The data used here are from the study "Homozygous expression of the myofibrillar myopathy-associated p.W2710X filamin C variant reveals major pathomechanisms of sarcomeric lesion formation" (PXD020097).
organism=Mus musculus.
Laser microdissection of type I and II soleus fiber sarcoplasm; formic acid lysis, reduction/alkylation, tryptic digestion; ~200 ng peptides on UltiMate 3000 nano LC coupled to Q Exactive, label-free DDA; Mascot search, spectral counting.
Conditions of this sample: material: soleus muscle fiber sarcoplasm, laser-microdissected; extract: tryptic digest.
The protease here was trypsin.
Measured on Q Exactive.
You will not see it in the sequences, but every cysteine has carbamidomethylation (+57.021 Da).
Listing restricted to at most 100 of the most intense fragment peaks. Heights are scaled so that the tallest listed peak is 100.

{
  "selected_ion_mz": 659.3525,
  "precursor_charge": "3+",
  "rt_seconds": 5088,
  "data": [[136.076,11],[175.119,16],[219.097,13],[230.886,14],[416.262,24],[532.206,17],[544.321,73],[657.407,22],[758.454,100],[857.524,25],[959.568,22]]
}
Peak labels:
175.119 → y1
416.262 → y4
544.321 → y5
657.407 → y6
758.454 → y7
857.524 → y8
Assignment: VDDFTALAGQTVTLQAAVR
Match confidence: 90%
Molecular formula: C86H142N24O29; Calculated monoisotopic mass: 1975.0375 Da; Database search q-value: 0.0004; Source protein: Titin (Ttn, A2ASS6); Neutral mass: 1975.036 Da